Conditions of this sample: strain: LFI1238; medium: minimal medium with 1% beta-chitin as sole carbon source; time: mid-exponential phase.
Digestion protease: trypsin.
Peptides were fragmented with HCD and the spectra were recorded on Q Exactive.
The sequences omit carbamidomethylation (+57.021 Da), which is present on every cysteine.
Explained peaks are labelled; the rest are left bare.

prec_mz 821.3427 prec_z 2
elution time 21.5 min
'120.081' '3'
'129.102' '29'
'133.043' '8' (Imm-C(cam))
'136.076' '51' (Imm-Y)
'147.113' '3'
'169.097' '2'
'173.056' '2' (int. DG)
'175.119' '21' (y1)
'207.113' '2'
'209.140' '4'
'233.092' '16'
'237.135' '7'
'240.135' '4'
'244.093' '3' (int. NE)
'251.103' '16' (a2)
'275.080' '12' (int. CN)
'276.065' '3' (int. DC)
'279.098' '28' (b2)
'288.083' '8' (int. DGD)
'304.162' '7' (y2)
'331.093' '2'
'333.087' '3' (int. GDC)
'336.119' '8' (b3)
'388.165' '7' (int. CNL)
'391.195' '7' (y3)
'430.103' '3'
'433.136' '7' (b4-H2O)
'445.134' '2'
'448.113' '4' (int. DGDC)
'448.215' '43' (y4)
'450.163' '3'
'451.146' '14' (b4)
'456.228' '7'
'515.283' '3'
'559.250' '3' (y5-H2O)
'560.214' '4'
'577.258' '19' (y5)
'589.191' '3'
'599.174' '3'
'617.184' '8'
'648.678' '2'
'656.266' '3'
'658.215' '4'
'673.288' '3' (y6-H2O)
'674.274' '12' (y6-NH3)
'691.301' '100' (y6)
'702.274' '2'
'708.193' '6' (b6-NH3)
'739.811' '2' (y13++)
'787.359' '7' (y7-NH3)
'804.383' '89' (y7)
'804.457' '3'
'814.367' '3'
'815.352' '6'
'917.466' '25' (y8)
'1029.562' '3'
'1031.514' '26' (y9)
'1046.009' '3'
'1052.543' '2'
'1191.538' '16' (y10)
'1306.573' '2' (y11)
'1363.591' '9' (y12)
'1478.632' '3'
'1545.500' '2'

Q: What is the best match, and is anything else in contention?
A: YDGDCNLINEGSER - 99%

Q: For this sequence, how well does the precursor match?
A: The mass error is -1.7 ppm, as the calculated m/z is 821.3441.

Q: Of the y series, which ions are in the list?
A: y1, y2, y3, y4, y5, y6, y7, y8, y9, y10, y11, y12 and y13.

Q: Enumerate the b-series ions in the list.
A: b2, b3 and b4.

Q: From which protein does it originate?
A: 2',3'-cyclic-nucleotide 2'-phosphodiesterase/3'-nucleotidase (cpdB, B6ELP1), residues 520 to 533.